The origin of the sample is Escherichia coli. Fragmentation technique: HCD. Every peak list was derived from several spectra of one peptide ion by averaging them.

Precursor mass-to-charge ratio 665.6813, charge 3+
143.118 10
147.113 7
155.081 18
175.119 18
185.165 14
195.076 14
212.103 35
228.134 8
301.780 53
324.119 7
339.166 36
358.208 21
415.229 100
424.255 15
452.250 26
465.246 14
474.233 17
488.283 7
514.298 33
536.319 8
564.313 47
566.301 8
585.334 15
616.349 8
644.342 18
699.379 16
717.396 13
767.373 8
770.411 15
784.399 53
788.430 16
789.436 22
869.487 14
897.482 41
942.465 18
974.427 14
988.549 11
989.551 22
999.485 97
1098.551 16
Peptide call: PGVPNVYGLVGGDANAVGPNK, 99%
Chemical formula: C88H139N25O28; Cleavages seen: 14 of 20; Protein's organism: Escherichia coli
Ions assigned: y1 147.11; y3 358.21; y4 415.23; y5 514.30; y6 585.33; y7 699.38; y8 770.41; y10 942.47; y11 999.49; y12 1098.55; b2 155.08; b5 465.25; b6 564.31; b8 784.40; b9 897.48; b8-NH3 767.37; a6 536.32; a9 869.49; internal PN 212.10; internal AVG 228.13; internal PNVY 474.23; internal PNVYGL 644.34